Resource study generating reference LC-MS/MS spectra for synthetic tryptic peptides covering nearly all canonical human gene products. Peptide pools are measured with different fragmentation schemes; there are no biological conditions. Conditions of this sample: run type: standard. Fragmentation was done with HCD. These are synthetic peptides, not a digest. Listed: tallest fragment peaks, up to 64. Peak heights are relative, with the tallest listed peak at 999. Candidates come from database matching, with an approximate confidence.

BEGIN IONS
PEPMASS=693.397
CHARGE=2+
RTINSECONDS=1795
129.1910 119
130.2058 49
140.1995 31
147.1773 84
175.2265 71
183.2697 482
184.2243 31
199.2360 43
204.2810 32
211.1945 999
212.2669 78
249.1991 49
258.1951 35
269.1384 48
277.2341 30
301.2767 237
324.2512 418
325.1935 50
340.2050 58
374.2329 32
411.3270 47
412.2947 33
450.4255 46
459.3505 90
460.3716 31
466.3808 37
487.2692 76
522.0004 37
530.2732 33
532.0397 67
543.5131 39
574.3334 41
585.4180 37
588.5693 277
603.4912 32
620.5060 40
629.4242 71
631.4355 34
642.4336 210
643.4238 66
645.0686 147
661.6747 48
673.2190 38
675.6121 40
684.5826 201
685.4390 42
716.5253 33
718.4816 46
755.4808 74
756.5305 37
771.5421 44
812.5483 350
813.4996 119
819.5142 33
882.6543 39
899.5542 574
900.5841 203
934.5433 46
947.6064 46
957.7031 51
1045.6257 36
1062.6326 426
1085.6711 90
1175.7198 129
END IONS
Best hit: PLIYSGLGRQPGK, toss-up, 60%
Precursor neutral mass: 1384.779 Da
Interpreted peaks: b(5) 574.3334